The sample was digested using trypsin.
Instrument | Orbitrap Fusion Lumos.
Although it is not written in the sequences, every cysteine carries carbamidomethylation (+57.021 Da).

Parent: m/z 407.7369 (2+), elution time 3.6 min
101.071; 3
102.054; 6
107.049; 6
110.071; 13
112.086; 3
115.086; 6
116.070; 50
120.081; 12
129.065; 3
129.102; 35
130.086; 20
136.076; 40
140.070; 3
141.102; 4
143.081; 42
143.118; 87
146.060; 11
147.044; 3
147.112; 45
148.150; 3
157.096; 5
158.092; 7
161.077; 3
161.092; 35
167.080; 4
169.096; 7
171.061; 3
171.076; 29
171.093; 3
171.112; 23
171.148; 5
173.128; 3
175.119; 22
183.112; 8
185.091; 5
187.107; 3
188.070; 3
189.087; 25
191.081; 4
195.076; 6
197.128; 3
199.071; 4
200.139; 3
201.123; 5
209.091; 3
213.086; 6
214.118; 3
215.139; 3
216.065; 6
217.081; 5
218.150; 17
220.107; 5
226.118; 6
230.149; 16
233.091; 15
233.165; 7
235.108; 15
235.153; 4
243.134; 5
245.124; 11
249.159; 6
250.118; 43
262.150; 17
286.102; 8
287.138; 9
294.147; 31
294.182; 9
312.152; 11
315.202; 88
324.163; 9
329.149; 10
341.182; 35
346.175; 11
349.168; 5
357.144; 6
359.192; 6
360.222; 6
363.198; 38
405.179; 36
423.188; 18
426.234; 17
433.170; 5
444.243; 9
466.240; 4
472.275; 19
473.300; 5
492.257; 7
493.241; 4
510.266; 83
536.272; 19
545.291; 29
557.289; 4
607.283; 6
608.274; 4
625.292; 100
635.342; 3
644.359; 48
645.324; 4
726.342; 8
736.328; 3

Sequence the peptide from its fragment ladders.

Charge 2+ and m/z 407.7369 put the neutral mass of the precursor at 813.459 Da.

y series, reading in from the C-terminus, initial value water plus a proton (19.018):
y1 147.112: +128.094 = K
y2 218.150: +71.038 = A
y3 315.202: +97.052 = P
y4 444.243: +129.041 = E
y5 545.291: +101.048 = T
y6 644.359: +99.068 = V
Last y ion to whole peptide (MH+): 170.11 = a gap (could be A + V, or G + L/I, in either order)

Together the steps give (170.11 Da)VTEPAK, with each open stretch written as its mass.

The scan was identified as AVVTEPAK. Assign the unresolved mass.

AV weighs 170.106, for the gap of 170.11.
Peptide mass: 813.460 Da (calculated).

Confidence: confident, 99%
Marked peaks: 102.054 = immonium E; 129.102 = y1-H2O; 130.086 = y1-NH3; 143.118 = a2; 147.112 = y1; 171.112 = b2; 200.139 = y2-H2O; 201.123 = y2-NH3; 218.150 = y2; 315.202 = y3; 426.234 = y4-H2O; 444.243 = y4; 545.291 = y5; 644.359 = y6